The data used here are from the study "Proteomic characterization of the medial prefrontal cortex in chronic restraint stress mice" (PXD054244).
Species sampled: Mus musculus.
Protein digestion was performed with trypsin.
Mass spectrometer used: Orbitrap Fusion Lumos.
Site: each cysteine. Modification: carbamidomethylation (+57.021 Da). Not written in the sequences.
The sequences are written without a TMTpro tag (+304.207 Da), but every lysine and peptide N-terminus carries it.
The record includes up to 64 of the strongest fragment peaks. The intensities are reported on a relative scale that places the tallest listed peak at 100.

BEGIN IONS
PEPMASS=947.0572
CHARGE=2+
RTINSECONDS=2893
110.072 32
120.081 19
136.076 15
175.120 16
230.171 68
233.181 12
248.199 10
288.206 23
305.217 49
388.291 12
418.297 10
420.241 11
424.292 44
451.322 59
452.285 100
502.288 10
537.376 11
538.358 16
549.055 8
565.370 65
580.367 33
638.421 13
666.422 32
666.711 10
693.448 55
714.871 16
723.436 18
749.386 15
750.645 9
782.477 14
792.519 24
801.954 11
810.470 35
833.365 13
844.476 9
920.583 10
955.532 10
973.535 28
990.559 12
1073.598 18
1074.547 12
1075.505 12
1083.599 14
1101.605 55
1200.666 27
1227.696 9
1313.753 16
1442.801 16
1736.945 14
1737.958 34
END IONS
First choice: FLTGSYQVLEK [almost certain, 99%]
PTMs: only the fixed ones
Formula: C76[13C]14H143N15[15N]4O24
Monoisotopic mass: 1892.0904 Da
Precursor error: +5.0 ppm
Backbone bonds with an ion: 10 of 10
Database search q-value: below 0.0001
Protein match: Arf-GAP with GTPase, ANK repeat and PH domain-containing protein 2 (Agap2, Q3UHD9)
Location: 420-430
Taxon: Mus musculus
Observed mass: 1892.100 Da
Order not fixed by the main ion series: none
Fragment annotation: 120.081 = F immonium, 136.076 = Y immonium, 305.217 = tag ion, 424.292 = a1, 451.322 = y1, 452.285 = b1, 537.376 = a2, 565.370 = b2, 580.367 = y2, 638.421 = a3, 666.422 = b3, 693.448 = y3, 723.436 = b4, 782.477 = a5, 792.519 = y4, 810.470 = b5, 920.583 = y5, 955.532 = b6-18, 973.535 = b6, 1073.598 = a7, 1083.599 = b7-18, 1101.605 = b7, 1200.666 = b8, 1227.696 = y8, 1313.753 = b9, 1442.801 = b10